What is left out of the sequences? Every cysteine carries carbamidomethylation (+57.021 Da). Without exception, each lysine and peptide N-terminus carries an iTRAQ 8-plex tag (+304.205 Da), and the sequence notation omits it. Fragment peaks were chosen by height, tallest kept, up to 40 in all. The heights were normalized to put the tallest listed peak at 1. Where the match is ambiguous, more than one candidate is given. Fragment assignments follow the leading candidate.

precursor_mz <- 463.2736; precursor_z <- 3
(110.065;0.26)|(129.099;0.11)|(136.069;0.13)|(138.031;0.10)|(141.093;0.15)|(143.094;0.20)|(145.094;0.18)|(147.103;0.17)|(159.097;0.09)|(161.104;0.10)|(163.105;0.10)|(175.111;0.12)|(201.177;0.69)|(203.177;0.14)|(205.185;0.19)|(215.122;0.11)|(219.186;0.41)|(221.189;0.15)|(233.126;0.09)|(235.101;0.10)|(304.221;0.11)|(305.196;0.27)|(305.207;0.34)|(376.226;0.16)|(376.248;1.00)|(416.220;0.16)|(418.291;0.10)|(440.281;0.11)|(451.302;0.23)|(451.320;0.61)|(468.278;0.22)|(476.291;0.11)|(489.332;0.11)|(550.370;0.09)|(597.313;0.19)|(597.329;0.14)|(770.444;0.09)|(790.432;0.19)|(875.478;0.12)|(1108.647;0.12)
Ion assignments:
mz,ion
376.248,b1
451.320,y1
790.432,b5
489.332,b2
770.444,y4
Leading candidate: AIEGDFK - 0.99
Formula: C49[13C]14H102N14[15N]2O18
Monoisotopic mass: 1386.7968 Da
Precursor mass error: +1.5 ppm
Intensity explained: 25%
Precursor neutral mass: 1386.799 Da
Order taken from the database: G4-D5

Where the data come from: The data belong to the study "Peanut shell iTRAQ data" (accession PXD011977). Sample origin: Arachis hypogaea. The sample: run type: fraction series; material: shell; extract: high-pH reversed-phase peptide fraction; itraq channels: mixed treatment conditions. Peptides were produced with trypsin as the protease. Measurements were performed with TripleTOF 5600 as the instrument.